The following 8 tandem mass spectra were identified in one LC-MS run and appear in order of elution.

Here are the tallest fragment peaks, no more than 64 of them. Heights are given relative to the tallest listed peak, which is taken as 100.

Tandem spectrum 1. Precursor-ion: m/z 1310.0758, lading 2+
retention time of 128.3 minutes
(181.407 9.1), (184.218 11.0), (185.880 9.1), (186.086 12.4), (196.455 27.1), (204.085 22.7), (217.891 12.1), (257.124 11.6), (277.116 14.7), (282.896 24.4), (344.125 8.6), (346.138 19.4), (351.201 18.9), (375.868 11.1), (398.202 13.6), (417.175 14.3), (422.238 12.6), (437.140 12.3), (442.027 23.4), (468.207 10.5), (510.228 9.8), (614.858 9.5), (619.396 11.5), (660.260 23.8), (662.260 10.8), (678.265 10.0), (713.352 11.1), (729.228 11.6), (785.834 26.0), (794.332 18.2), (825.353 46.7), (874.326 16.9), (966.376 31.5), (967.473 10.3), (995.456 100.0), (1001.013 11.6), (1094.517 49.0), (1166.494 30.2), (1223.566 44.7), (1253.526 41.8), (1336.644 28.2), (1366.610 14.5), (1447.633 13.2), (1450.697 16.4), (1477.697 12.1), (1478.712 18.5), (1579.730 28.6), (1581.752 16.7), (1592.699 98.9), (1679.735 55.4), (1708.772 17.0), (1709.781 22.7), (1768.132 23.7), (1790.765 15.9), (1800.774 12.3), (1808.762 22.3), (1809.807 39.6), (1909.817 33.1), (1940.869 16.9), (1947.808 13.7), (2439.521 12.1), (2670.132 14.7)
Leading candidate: AESFFQTESPELSSIGDEEETMR (prob. 0.90)
Elemental formula: C110H167N27O45S
Annotated peaks: 794.332 y(6) | 966.376 y(8) | 1166.494 y(10) | 1592.699 y(14) | 1679.735 y(15) | 1808.762 y(16) | 1909.817 y(17) | 1253.526 b(11) | 1366.610 b(12) | 1790.765 y(16)-H2O | 417.175 b(4)-H2O
Probable co-eluting peptide: ESFEGQMTEENIEVGIC(+57.02)NEAGFK, charge 2, m/z 1309.57; its peaks: 351.201 y(3) | 422.238 y(4) | 678.265 b(6) | 825.353 y(7) | 995.456 y(9) | 1094.517 y(10) | 1223.566 y(11) | 1336.644 y(12) | 1450.697 y(13) | 1579.730 y(14) | 1708.772 y(15) | 1940.869 y(17)

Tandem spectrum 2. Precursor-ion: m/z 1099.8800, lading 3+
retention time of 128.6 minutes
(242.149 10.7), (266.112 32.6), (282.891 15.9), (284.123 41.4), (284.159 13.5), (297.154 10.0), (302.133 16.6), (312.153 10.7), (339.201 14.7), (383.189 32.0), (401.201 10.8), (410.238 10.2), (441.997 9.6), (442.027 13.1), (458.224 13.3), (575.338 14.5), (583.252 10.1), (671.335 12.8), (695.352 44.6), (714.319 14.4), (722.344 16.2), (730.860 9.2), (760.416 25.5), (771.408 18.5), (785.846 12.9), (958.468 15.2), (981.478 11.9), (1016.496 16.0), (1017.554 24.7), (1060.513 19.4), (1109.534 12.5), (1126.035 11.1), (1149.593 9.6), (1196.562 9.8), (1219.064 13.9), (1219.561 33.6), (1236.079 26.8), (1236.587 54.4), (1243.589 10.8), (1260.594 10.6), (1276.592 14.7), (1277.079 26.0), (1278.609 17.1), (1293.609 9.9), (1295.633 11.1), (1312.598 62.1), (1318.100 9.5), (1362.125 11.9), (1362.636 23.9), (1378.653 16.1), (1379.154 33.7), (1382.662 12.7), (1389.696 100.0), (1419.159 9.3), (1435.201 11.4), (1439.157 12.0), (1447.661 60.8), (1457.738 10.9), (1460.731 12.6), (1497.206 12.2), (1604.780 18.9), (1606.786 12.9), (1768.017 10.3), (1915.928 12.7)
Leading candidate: PSVMNANGPLQSVSPDVGSAPGSMGSLGQSEVLK (prob. 0.90)
Elemental formula: C138H229N39O50S2
Annotated peaks: 575.338 y(5) | 760.416 y(7) | 1017.554 y(10) | 1389.696 y(14) | 695.352 y(14)²⁺ | 1460.731 y(15) | 1604.780 y(17) | 1915.928 y(20) | 958.468 y(20)²⁺ | 284.159 b(3) | 714.319 b(7) | 981.478 b(10) | 1109.534 b(11) | 1196.562 b(12) | 1295.633 b(13) | 1382.662 b(14) | 583.252 b(6)-NH3 | 1278.609 b(13)-NH3 | 312.153 internal PDV | 339.201 internal PLQ

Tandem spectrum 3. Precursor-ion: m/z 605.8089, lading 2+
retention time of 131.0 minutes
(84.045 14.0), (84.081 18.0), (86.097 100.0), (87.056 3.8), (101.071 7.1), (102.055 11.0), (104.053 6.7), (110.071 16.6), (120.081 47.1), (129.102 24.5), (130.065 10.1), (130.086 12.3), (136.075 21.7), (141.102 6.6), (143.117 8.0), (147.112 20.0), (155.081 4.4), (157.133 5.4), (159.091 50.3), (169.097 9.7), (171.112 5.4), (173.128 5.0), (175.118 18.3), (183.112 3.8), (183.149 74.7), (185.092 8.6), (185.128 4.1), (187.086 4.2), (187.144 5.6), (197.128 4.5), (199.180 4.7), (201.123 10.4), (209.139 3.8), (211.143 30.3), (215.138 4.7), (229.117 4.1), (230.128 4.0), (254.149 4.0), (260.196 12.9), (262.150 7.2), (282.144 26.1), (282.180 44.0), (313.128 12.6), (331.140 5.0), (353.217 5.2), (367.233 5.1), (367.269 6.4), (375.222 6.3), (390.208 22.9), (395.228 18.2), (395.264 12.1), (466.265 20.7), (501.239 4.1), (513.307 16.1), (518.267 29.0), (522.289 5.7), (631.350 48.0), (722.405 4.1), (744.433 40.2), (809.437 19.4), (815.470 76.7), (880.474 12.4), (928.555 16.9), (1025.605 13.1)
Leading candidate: GSWASSIFDLK (prob. 0.99)
Elemental formula: C56H83N13O17
Annotated peaks: 147.112 y(1) | 260.196 y(2) | 375.222 y(3) | 522.289 y(4) | 722.405 y(6) | 809.437 y(7) | 880.474 y(8) | 331.140 b(3) | 129.102 y(1)-H2O | 130.086 y(1)-NH3 | 313.128 b(3)-H2O | 84.081 K-NH3 immonium | 86.097 L/I immonium | 120.081 F immonium | 159.091 W immonium

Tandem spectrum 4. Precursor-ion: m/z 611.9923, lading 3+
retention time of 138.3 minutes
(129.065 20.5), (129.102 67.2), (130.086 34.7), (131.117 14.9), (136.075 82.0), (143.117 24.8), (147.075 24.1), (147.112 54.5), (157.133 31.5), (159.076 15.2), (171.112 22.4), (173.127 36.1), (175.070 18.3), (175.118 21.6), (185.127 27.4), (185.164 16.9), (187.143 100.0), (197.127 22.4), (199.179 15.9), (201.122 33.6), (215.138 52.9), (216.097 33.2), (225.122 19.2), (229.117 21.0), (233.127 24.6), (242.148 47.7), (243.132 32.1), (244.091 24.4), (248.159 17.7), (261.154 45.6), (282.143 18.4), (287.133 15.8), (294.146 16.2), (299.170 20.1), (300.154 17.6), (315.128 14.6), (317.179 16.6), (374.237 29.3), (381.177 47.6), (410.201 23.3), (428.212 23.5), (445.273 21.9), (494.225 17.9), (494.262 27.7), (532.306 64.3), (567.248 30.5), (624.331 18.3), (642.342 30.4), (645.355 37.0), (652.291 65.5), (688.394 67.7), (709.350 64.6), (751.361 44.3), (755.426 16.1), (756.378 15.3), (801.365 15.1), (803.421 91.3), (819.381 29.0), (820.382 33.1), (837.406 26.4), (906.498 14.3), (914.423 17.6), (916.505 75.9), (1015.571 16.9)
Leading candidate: SSSASLSQAVLDGVSALGGK (prob. 0.99)
Elemental formula: C76H132N22O30
Annotated peaks: 147.112 y(1) | 261.154 y(3) | 374.237 y(4) | 445.273 y(5) | 532.306 y(6) | 688.394 y(8) | 803.421 y(9) | 916.505 y(10) | 1015.571 y(11) | 175.070 b(2) | 819.381 b(9) | 129.102 y(1)-H2O | 130.086 y(1)-NH3 | 642.342 y(14)-H2O²⁺ | 244.091 b(3)-H2O | 315.128 b(4)-H2O | 801.365 b(9)-H2O | 147.075 a(2) | 242.148 internal ALG | 287.133 internal SQA | 299.170 internal QAV

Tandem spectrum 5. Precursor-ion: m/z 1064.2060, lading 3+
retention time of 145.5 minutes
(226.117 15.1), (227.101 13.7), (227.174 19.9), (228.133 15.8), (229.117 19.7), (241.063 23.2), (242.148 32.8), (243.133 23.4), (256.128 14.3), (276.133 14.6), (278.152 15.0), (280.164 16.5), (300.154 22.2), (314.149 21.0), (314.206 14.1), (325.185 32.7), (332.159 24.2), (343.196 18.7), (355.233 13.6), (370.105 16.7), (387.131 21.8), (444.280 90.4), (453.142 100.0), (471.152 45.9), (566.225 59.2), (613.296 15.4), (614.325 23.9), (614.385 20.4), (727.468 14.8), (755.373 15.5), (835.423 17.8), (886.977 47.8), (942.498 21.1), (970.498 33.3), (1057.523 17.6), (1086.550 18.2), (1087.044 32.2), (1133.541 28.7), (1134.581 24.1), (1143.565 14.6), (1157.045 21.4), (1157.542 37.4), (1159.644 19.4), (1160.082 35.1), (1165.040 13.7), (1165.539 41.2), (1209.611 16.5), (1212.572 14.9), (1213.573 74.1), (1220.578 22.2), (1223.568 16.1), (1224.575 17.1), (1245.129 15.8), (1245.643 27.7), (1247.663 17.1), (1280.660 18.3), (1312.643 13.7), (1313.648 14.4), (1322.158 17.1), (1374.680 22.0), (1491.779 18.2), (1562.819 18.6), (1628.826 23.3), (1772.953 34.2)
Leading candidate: TVIEGMAAVFGGTQSLHTNSFDEALGLPTVK (prob. 0.90)
Elemental formula: C141H224N36O46S
Annotated peaks: 444.280 y(4) | 614.385 y(6) | 727.468 y(7) | 1491.779 y(14) | 1628.826 y(15) | 1086.550 y(21)²⁺ | 1160.082 y(22)²⁺ | 1209.611 y(23)²⁺ | 1245.129 y(24)²⁺ | 1280.660 y(25)²⁺ | 1374.680 y(27)²⁺ | 314.206 b(3) | 355.233 y(7)-H2O²⁺ | 970.498 y(18)-NH3²⁺ | 613.296 b(6)-H2O | 755.373 b(8)-H2O | 1223.568 b(24)-H2O²⁺ | 242.148 internal AAV | 300.154 internal IEG | 1087.044 y(21)²⁺ iso1

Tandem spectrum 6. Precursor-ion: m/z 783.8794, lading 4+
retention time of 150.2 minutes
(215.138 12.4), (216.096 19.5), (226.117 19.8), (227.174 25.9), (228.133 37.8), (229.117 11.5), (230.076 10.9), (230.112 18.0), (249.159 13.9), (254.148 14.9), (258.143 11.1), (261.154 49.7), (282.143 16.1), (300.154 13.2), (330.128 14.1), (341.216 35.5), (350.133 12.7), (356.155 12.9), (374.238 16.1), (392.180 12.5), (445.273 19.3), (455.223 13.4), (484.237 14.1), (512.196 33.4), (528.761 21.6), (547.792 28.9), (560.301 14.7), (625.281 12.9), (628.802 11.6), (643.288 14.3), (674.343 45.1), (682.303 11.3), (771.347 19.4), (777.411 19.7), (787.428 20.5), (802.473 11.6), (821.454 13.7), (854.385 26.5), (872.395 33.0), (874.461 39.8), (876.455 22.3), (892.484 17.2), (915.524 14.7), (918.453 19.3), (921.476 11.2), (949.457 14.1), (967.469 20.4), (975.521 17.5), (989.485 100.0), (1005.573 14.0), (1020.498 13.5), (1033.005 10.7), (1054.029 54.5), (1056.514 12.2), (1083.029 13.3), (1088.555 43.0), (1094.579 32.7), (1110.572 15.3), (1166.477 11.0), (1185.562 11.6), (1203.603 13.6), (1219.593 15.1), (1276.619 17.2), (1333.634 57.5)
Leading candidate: EAVDDLGATLAEAASASGAVGGMVDSINDAINK (prob. 0.99)
Elemental formula: C129H214N36O52S
Annotated peaks: 261.154 y(2) | 374.238 y(3) | 445.273 y(4) | 560.301 y(5) | 674.343 y(6) | 787.428 y(7) | 874.461 y(8) | 989.485 y(9) | 1088.555 y(10) | 1219.593 y(11) | 1276.619 y(12) | 1333.634 y(13) | 300.154 b(3) | 643.288 b(6) | 771.347 b(8) | 872.395 b(9) | 1056.514 b(11) | 1185.562 b(12) | 282.143 b(3)-H2O | 512.196 b(5)-H2O | 625.281 b(6)-H2O | 682.303 b(7)-H2O | 854.385 b(9)-H2O | 967.469 b(10)-H2O | 215.138 internal TL | 216.096 internal ASG | 228.133 internal IN | 229.117 internal DL | 230.076 internal ND | 230.112 internal GAT | 330.128 internal VDD

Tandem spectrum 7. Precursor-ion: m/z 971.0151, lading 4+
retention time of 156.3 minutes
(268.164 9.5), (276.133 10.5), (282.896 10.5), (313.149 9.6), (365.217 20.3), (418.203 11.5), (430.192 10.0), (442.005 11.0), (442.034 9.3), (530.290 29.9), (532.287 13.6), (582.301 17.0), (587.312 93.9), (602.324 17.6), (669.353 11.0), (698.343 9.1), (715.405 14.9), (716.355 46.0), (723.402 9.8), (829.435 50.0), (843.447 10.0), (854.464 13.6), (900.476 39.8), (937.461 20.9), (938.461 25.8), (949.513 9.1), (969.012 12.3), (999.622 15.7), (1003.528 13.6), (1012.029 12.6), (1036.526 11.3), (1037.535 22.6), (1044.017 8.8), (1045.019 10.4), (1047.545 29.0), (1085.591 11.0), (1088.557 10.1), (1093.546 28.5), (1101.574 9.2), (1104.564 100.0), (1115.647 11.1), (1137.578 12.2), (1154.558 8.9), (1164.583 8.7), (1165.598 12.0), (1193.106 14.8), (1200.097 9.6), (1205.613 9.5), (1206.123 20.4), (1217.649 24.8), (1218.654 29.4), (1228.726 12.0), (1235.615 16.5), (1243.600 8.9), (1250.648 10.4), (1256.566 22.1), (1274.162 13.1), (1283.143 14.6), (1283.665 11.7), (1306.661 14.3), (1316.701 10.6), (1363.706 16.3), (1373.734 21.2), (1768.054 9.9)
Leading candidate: AWGPGLEGGIVGKPAAFVVESIGTDVGVLGFAIEGPSQAK (prob. 0.90)
Elemental formula: C178H278N44O53
Annotated peaks: 530.290 y(5) | 587.312 y(6) | 716.355 y(7) | 829.435 y(8) | 900.476 y(9) | 1047.545 y(10) | 1104.564 y(11) | 1217.649 y(12) | 1316.701 y(13) | 1373.734 y(14) | 582.301 b(6) | 938.461 b(10) | 1037.535 b(11) | 854.464 b(18)²⁺ | 1012.029 b(21)²⁺ | 698.343 y(7)-H2O | 1205.613 b(13)-NH3 | 1003.528 b(21)-NH3²⁺ | 1274.162 b(27)-H2O²⁺ | 268.164 internal PGL | 276.133 internal GFA | 313.149 internal PSQ | 1218.654 y(12) iso1

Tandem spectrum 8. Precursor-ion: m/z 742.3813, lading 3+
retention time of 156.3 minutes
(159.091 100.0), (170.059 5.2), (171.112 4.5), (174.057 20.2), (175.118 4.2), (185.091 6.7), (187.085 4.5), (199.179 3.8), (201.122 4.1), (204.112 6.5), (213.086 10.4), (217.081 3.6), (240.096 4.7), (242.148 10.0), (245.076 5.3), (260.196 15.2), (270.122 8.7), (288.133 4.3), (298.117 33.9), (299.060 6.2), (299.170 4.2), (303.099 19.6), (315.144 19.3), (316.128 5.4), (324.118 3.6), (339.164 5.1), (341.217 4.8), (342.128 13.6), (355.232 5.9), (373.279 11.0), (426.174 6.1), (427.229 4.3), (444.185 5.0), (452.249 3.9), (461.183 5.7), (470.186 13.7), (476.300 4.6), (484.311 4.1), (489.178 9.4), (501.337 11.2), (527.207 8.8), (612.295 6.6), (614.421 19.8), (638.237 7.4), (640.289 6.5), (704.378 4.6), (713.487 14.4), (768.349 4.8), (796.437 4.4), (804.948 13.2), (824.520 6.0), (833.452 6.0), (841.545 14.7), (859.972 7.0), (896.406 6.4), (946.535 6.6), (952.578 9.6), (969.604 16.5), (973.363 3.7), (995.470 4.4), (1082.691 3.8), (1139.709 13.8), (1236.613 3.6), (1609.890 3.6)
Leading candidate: (+42.01)-MEWQPDEQGLQQVLQLLK (prob. 0.99)
Elemental formula: C99H157N25O31S
Annotated peaks: 260.196 y(2) | 373.279 y(3) | 501.337 y(4) | 614.421 y(5) | 713.487 y(6) | 841.545 y(7) | 969.604 y(8) | 1082.691 y(9) | 1139.709 y(10) | 804.948 y(14)²⁺ | 174.057 b(1) | 303.099 b(2) | 489.178 b(3) | 484.311 y(4)-NH3 | 824.520 y(7)-NH3 | 952.578 y(8)-NH3 | 796.437 y(14)-NH3²⁺ | 859.972 y(15)-H2O²⁺ | 461.183 a(3) | 171.112 internal GL | 185.091 internal PD-CO | 213.086 internal PD | 217.081 internal DE-CO | 242.148 internal LQ | 245.076 internal DE | 288.133 internal EW-CO | 298.117 internal EW-H2O | 299.170 internal QGL | 315.144 internal WQ | 316.128 internal EW | 324.118 internal PDE-H2O | 341.217 internal QVL | 342.128 internal PDE | 355.232 internal LQL | 426.174 internal EWQ-H2O | 427.229 internal QGLQ | 444.185 internal EWQ | 470.186 internal QPDE | 527.207 internal PDEQG | 640.289 internal PDEQGL | 159.091 W immonium

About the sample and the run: The sample is from Sparus aurata. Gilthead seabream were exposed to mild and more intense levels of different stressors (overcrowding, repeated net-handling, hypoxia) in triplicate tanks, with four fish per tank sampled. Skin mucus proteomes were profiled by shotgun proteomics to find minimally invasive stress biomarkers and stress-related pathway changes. The sample: material: skin mucus; treatment: hypoxia. Proteins were cut into peptides with trypsin. The instrument used was Q Exactive.